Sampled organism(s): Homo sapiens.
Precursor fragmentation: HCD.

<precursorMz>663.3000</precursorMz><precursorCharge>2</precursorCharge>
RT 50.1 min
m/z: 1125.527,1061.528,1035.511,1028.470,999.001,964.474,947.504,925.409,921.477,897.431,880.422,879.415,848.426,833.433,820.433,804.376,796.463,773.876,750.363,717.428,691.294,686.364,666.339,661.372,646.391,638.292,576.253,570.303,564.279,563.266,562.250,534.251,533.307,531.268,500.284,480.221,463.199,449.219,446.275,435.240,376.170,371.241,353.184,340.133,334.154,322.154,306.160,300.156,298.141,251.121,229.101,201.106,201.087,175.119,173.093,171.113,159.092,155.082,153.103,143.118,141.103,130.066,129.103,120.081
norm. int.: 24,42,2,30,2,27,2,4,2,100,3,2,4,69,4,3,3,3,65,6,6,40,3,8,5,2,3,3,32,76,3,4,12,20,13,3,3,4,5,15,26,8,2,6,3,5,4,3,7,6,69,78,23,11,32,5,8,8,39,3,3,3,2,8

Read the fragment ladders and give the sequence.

Precursor record: m/z 663.3000 | charge 2+ | neutral mass 1324.585 Da.

y series, C-terminal end first, starting from the mass of water plus a proton (19.018):
y1 175.119: +156.101 = R
y2 322.154: +147.035 = M(+15.99)
y3 435.240: +113.086 = L/I
y4 564.279: +129.039 = E
y5 750.363: +186.084 = W
y6 897.431: +147.068 = F
y7 1028.470: +131.039 = M
y8 1125.527: +97.057 = P
What is left from the last y ion to MH+: 200.07 = possibly A + E (order not shown)

The b-ion series, read from the N-terminus, with a start of 1.007 (one proton):
b2 201.087: +200.080 = possibly A + E (order not shown)
b3 298.141: +97.054 = P
b5 576.253: +278.112 = possibly F + M (order not shown)

Together the steps give (200.080 Da)PMFWELM[Oxidation]R, with each open stretch written as its mass. Mass does not tell L from I, so L stands for either.

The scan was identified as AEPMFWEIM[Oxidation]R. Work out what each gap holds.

- AE: calculated 200.080, observed 200.080
Total: 1324.594 Da calculated, 1324.585 Da from the precursor.

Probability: 90%
Peak identities: 120.081 imm F | 159.092 imm W | 173.093 a2 | 175.119 y1 | 201.087 b2 | 201.106 internal-PM-CO | 229.101 internal-PM | 298.141 b3 | 306.160 internal-FW-CO | 322.154 y2 | 334.154 internal-FW | 371.241 y3-CH4SO | 376.170 internal-PMF | 435.240 y3 | 449.219 y6^2+ | 463.199 internal-FWE | 500.284 y4-CH4SO | 531.268 y8-CH4SO^2+ | 562.250 internal-PMFW | 563.266 y8^2+ | 564.279 y4 | 576.253 b5 | 686.364 y5-CH4SO | 691.294 internal-PMFWE | 750.363 y5 | 804.376 internal-PMFWEI | 833.433 y6-CH4SO | 879.415 y6-H2O | 880.422 y6-H2O isotope | 897.431 y6 | 964.474 y7-CH4SO | 1028.470 y7 | 1061.528 y8-CH4SO | 1125.527 y8